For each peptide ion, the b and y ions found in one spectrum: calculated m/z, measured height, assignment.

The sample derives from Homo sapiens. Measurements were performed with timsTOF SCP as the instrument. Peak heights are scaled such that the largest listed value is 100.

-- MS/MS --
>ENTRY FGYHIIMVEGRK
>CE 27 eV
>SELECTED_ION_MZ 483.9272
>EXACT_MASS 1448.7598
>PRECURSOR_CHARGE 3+
294.677|59.1 y5^2+
309.655|61.0 b5^2+
360.197|54.8 y6^2+
360.235|60.6 y3
416.739|44.2 y7^2+
489.278|69.7 y4
505.219|53.9 b4
541.811|100.0 y9^2+
574.284|14.4 b10^2+
588.346|61.5 y5
618.303|46.6 b5
623.342|16.8 y10^2+
651.853|43.8 y11^2+
652.334|57.7 b11^2+
719.387|42.3 y6
731.388|39.4 b6
832.471|40.9 y7
862.428|53.4 b7
945.555|35.6 y8
961.496|38.9 b8

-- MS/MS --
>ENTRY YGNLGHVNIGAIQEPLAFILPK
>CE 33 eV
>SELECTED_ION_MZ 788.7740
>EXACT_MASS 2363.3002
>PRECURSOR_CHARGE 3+
357.250|42.4 y3
371.188|49.2 b7^2+
449.792|100.0 y8^2+
548.780|69.1 b11^2+
617.402|38.7 y5
642.299|17.3 b6
669.352|72.8 b13^2+
688.439|17.8 y6
733.873|74.4 b14^2+
838.941|46.6 b16^2+
874.460|39.3 b17^2+
898.576|27.2 y8
968.495|15.2 b9
1027.619|33.5 y9

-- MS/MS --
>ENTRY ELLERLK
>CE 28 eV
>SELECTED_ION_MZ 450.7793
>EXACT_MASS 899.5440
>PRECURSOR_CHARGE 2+
243.134|22.3 b2
260.197|25.8 y2
356.218|21.5 b3
416.298|38.8 y3
545.341|47.1 y4
641.362|16.3 b5
658.425|100.0 y5
754.446|12.8 b6
771.509|12.8 y6

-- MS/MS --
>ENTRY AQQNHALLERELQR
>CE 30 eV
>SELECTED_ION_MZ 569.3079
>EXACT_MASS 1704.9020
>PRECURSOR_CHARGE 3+
328.162|27.3 b3
351.206|100.0 y5^2+
528.812|83.2 y8^2+
564.330|64.0 y9^2+
579.263|28.5 b5
581.310|41.3 b10^2+
632.860|94.8 y10^2+
689.881|98.2 y11^2+
753.910|61.6 y12^2+
766.402|62.2 b13^2+

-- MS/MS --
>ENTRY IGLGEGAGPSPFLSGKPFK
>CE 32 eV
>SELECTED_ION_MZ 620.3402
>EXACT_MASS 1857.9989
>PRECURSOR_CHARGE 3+
519.329|100.0 y4
663.382|55.0 y6
695.380|98.4 y14^2+
776.466|60.4 y7
788.412|69.8 y16^2+
839.426|65.1 b10

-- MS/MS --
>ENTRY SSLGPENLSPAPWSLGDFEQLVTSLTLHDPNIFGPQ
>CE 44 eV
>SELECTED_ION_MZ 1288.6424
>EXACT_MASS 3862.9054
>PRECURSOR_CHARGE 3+
244.129|78.6 y2
301.151|65.5 y3
448.219|100.0 y4
685.315|19.6 b7
770.394|30.3 y14^2+
772.399|26.8 y7
798.399|56.5 b8
885.431|36.9 b9
1024.485|37.5 y9
1164.579|35.7 y21^2+
1221.121|57.7 y22^2+
1406.203|35.1 y25^2+

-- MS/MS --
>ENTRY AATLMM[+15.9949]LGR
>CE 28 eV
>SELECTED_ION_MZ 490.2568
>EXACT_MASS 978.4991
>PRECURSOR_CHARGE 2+
232.140|35.9 y2
345.224|59.5 y3
492.260|100.0 y4
623.300|38.5 y5
736.384|29.7 y6
837.432|34.9 y7

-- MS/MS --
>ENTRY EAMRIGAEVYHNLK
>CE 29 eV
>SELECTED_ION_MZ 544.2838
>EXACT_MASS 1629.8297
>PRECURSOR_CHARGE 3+
256.153|54.1 y4^2+
260.197|48.6 y2
337.685|91.8 y5^2+
365.189|46.4 b7^2+
374.240|59.5 y3
387.219|53.2 y6^2+
429.711|78.2 b8^2+
451.740|52.3 y7^2+
487.259|52.7 y8^2+
488.229|38.2 b4
511.299|63.6 y4
515.769|78.2 y9^2+
572.311|38.2 y10^2+
601.313|42.7 b5
629.306|48.2 b11^2+
650.362|52.3 y11^2+
658.334|85.4 b6
674.362|86.4 y5
686.327|51.8 b12^2+
715.882|93.2 y12^2+
729.371|40.9 b7
742.869|39.1 b13^2+
751.401|53.2 y13^2+
773.430|30.4 y6
858.414|100.0 b8
902.473|46.8 y7
957.482|40.5 b9
973.510|30.4 y8
1030.532|52.7 y9
1120.546|26.8 b10
1143.616|15.5 y10

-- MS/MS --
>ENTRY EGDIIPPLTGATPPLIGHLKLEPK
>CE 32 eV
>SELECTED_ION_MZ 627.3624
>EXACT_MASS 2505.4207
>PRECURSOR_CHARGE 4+
244.166|47.7 y2
415.182|55.0 b4
528.266|100.0 b5
622.890|63.6 y11^2+
625.319|76.8 b6
671.416|87.4 y12^2+
721.940|65.6 y13^2+
785.969|30.5 y15^2+
835.456|33.8 b8
836.493|52.3 y16^2+
941.562|41.7 y18^2+
1034.636|17.2 y9

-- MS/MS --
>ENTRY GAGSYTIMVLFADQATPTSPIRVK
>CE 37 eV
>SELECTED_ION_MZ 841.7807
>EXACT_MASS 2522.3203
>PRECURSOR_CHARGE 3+
273.119|45.6 b4
436.183|58.7 b5
650.314|38.1 b7
692.383|51.9 y13^2+
765.917|76.9 y14^2+
781.355|38.1 b8
822.459|100.0 y15^2+
871.994|45.0 y16^2+
897.552|49.4 y8
937.514|47.5 y17^2+
994.056|36.3 y18^2+
998.599|26.2 y9
1198.138|62.5 y22^2+

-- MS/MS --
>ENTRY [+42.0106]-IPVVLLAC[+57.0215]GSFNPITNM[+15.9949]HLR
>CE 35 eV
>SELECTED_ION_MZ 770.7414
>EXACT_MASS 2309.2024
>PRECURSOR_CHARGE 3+
425.262|88.0 y3
499.266|82.9 y8^2+
556.287|66.7 y9^2+
781.864|52.1 y13^2+
930.466|51.3 y16^2+
997.525|8.5 y8
1012.011|92.3 b18^2+
1029.535|70.1 y18^2+
1078.061|100.0 y19^2+
1111.568|82.9 y9

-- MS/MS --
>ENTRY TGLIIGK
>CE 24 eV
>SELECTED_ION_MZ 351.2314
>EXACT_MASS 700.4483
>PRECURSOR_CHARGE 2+
272.160|86.9 b3
317.218|64.9 y3
385.245|100.0 b4
430.302|86.0 y4
543.386|55.3 y5
600.408|85.1 y6

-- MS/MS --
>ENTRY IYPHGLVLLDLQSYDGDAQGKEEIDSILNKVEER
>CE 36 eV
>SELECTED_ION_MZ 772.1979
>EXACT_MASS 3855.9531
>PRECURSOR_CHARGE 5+
304.162|39.4 y2
387.709|73.9 y6^2+
390.724|57.0 b7^2+
433.204|55.8 y3
444.251|77.6 y7^2+
447.266|47.9 b8^2+
500.793|61.8 y8^2+
503.808|40.0 b9^2+
511.266|38.8 b4
532.273|34.5 y4
544.309|58.8 y9^2+
561.321|54.5 b10^2+
568.288|37.0 b5
617.863|60.6 b11^2+
658.364|86.1 y11^2+
660.367|26.7 y5
681.372|37.0 b6
681.893|100.0 b12^2+
725.409|41.8 b13^2+
774.410|54.0 y6
780.440|61.2 b7
851.455|77.0 y14^2+
864.454|69.7 b15^2+
879.965|54.5 y15^2+
887.495|13.9 y7
892.965|52.1 b16^2+
893.524|42.4 b8
943.995|33.3 y16^2+
950.478|5.5 b17^2+
979.513|42.4 y17^2+
1000.579|35.8 y8
1006.608|43.0 b9
1121.635|30.3 b10
1123.051|29.1 y20^2+
1234.719|21.2 b11
1248.098|55.2 y22^2+